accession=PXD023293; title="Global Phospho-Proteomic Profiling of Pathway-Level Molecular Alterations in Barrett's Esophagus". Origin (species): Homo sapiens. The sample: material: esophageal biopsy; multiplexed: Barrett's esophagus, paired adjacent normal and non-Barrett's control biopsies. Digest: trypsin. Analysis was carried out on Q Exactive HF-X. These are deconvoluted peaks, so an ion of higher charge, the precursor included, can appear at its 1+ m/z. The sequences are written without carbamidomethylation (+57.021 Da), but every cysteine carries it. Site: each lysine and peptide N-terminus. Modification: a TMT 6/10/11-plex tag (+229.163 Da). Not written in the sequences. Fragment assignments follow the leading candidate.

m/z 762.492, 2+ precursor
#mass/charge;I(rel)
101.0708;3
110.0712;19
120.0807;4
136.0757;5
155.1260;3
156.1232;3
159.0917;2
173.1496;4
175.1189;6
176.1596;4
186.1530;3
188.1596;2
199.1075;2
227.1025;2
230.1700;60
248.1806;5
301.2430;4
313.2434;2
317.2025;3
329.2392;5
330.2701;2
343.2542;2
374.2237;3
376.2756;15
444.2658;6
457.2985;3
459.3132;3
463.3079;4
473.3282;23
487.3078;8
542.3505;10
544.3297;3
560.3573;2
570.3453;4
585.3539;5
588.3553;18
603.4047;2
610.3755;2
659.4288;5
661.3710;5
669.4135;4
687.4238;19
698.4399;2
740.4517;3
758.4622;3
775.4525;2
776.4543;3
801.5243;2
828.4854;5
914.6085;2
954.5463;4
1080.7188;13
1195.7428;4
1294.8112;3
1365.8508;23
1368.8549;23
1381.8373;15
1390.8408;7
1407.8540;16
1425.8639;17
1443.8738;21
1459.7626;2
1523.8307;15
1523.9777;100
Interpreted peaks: {"120.0807": "F immonium", "230.1700": "intact tag", "301.2430": "a1", "329.2392": "b1", "376.2756": "y1", "444.2658": "b2", "463.3079": "y2", "610.3755": "y3", "801.5243": "b3", "914.6085": "b4", "1080.7188": "y5", "1195.7428": "y6", "1523.9777": "precursor"}
Candidate sequences:
#1 VDKIFSK	probable, 90%
Molecular formula: C63[13C]12H125N12[15N]3O17 | Theoretical neutral mass: 1522.9691 Da | Intensity explained: 39% | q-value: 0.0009 | From protein: Visinin-like protein 1 (VSNL1, P62760) | Taxon: Homo sapiens | Measured neutral mass: 1522.969 Da